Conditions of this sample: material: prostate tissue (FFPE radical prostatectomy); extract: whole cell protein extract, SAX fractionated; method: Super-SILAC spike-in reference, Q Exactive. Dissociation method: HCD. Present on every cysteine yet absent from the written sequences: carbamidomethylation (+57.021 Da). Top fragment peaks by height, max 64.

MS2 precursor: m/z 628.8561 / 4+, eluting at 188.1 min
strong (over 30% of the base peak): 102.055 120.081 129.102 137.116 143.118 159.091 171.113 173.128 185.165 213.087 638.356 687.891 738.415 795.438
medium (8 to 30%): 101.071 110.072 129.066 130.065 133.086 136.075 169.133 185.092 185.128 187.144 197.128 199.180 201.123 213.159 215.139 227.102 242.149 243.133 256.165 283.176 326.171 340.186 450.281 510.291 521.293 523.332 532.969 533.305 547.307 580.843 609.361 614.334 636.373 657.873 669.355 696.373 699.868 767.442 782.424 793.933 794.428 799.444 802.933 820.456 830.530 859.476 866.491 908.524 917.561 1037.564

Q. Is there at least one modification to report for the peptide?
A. The answer is yes: deamidation on N12.

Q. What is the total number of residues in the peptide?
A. Peptide length = 22 residues.

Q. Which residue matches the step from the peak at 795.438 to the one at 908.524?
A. The match is leucine or isoleucine (L/I): gap 113.086, residue mass 113.084.

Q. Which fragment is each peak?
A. 450.281 (y3), 830.530 (y7), 917.561 (y8), 523.332 (y9 2+), 580.843 (y10 2+), 638.356 (y11 2+), 687.891 (y12 2+), 738.415 (y13 2+), 802.933 (y14 2+), 859.476 (y15 2+), 197.128 (b2), 326.171 (b3), 609.361 (b6), 795.438 (b7), 908.524 (b8), 1037.564 (b9), 129.102 (y1-H2O), 793.933 (y14-H2O 2+), 794.428 (y14-NH3 2+), 169.133 (a2), 767.442 (a7), 143.118 (internal LG-CO), 171.113 (internal LG), 173.128 (internal TV-CO), 201.123 (internal TV), 215.139 (internal EL-CO), 227.102 (internal PE), 243.133 (internal EL), 340.186 (internal PEL), 510.291 (internal PELGL), 696.373 (internal PELGLW), 102.055 (immonium E), 120.081 (immonium F), 159.091 (immonium W)

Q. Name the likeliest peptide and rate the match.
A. {"VPELGLWLETVN[+0.9840]DKSGPLIFRK": "99%"}

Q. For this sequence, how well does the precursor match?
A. Since the calculated m/z is 628.8507, the error works out to +8.6 ppm.

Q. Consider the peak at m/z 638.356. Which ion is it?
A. Ion y11 2+ is the peak at m/z 638.356: the last 11 residues (NDKSGPLIFRK), charge 2+.